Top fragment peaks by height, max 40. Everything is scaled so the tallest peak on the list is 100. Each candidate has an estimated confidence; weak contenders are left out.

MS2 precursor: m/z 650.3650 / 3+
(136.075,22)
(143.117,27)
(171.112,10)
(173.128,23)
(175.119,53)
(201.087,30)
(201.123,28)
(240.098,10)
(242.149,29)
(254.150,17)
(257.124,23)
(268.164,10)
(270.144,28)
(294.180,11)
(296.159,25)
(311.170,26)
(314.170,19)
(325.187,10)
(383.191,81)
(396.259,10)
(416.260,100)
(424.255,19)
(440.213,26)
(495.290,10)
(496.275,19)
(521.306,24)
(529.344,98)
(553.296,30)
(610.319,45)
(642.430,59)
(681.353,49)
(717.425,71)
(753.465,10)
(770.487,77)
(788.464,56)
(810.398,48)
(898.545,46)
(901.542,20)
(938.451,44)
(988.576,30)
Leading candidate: [Carbamidomethyl]-VPADLGAEAGLQQLLGALR, more likely than not
Annotation:
416.26  y4
529.34  y5
770.49  y7
642.43  y6
175.12  y1
681.35  b7
810.40  b8
898.55  y8
610.32  b6
938.45  b10
201.09  int AE
553.30  b5
242.15  int LQ
143.12  int LG-CO
440.21  b4
257.12  int QQ
254.15  b2
325.19  b3
753.47  y7-NH3
171.11  int LG

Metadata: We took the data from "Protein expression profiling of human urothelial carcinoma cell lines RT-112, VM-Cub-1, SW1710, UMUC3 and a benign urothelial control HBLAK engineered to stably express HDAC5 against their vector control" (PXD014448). Origin (species): Homo sapiens. Experimental condition: strain: UM-UC-3; material: cultured cells; genotype: empty vector control; health: urothelial carcinoma; medium: DMEM GlutaMAX with 10% fetal calf serum. The digestion used trypsin. The spectra come from Q Exactive, and fragmentation was by HCD.